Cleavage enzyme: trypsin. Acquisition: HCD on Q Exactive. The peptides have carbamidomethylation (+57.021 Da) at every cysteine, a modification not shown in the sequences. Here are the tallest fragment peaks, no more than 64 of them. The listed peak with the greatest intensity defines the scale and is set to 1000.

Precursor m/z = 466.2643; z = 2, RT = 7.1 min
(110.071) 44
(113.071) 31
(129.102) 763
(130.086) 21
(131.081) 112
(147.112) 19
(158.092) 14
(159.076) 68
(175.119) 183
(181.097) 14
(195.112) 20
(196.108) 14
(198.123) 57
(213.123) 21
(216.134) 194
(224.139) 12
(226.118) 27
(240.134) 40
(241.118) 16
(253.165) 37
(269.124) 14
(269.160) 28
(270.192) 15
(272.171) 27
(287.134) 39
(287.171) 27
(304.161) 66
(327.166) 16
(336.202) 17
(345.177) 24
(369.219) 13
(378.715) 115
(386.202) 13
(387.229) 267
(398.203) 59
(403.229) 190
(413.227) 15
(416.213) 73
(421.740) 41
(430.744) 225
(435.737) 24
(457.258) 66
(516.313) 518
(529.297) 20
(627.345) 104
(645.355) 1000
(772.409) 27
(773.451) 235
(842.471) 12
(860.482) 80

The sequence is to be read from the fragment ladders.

The precursor m/z of 466.2643 at charge 2+ translates to a neutral mass of 930.514 Da.

y fragments, read from the C-terminus, starting with one water and one proton (19.018):
y1 175.119: +156.101 = R
y2 304.161: +129.042 = E
y3 403.229: +99.068 = V
y4 516.313: +113.084 = L/I
y5 645.355: +129.042 = E
y6 773.451: +128.096 = K
y7 860.482: +87.031 = S
Difference between MH+ and the last y ion: 71.04 = A

Start at 1.007 (a proton) and follow the b series from the N-terminus:
b2 159.076: +158.069 = a gap consistent with A + S, or G + T
b3 287.171: +128.095 = K
b4 416.213: +129.042 = E
b5 529.297: +113.084 = L/I
From the end of the b ladder to the whole peptide (MH+, less water): 384.21 = an unread stretch

Matched to ASKELVER, 930.513 Da calc. These steps cannot tell L from I.

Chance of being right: 99%
Peak assignments:
- 131.081: a2+
- 158.092: y1-NH3+
- 159.076: b2+
- 175.119: y1+
- 198.123: int. SK-H2O
- 216.134: int. SK
- 269.160: b3-H2O+
- 287.134: y2-NH3+
- 287.171: b3+
- 304.161: y2+
- 327.166: int. SKE-H2O
- 345.177: int. SKE
- 378.715: y6-NH3++
- 386.202: y3-NH3+
- 387.229: y6++
- 398.203: b4-H2O+
- 403.229: y3+
- 416.213: b4+
- 421.740: y7-H2O++
- 430.744: y7++
- 457.258: precursor-H2O++
- 516.313: y4+
- 529.297: b5+
- 627.345: y5-H2O+
- 645.355: y5+
- 773.451: y6+
- 842.471: y7-H2O+
- 860.482: y7+